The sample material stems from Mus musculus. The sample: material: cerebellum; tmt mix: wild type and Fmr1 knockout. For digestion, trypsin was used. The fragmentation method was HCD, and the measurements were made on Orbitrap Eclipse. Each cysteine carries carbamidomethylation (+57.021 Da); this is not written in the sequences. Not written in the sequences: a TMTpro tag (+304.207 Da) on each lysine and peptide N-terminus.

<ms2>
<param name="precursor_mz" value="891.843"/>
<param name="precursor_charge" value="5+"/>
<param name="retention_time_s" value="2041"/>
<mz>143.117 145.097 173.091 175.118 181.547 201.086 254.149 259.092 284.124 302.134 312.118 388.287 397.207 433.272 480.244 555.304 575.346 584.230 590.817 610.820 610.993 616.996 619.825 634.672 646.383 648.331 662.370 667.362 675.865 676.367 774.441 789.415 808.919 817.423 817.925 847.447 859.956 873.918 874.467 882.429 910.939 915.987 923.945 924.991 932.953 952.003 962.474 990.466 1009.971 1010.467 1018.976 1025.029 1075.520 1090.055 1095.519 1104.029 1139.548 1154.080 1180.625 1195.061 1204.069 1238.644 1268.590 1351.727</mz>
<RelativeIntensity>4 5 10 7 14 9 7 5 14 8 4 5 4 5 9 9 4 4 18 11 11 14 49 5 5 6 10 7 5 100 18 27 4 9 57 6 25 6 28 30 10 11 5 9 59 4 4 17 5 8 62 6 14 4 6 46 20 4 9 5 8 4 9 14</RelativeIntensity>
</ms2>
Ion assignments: 175.118 y1 +R; 1180.625 y11; 590.817 y11(2+); 648.331 y12(2+) +D; 882.429 y16(2+); 932.953 y17(2+) +T; 990.466 y18(2+) +D; 1018.976 y19(2+) +G; 1075.520 y20(2+) +I; 1104.029 y21(2+) +G; 1139.548 y22(2+) +A; 1204.069 y23(2+) +E; 1268.590 y24(2+) +E; 433.272 b1 +Q; 575.346 b3 +AA; 646.383 b4 +A; 774.441 b5 +Q; 555.304 b8(2+) +PHT; 1238.644 b9 +E; 619.825 b9(2+); 1351.727 b10 +I; 676.367 b10(2+); 789.415 b12(2+) +PE; 817.925 b13(2+) +G; 874.467 b14(2+) +I; 924.991 b15(2+) +T; 1025.029 b17(2+) +AE; 873.918 y16-17(2+); 923.945 y17-18(2+); 1009.971 y19-18(2+); 1010.467 y19-17(2+); 1095.519 y21-17(2+); 1195.061 y23-18(2+); 610.820 b9-18(2+); 667.362 b10-18(2+); 808.919 b13-18(2+); 915.987 b15-18(2+); 952.003 b16-17(2+); 145.097 internal TA-28; 173.091 internal TA; 201.086 internal AE; 259.092 internal EE; 284.124 internal PEG; 302.134 internal TAE; 397.207 internal IPEG; 584.230 internal PNQED
Putative peptide: QAAAQPHTEIPEGITAEEAGIGDTPNQEDQAAGHVTQGRR (0.99)
Matched intensity: 84%
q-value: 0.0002
Protein: Microtubule-associated protein tau (Mapt, P10637)
Neutral mass: 4454.179 Da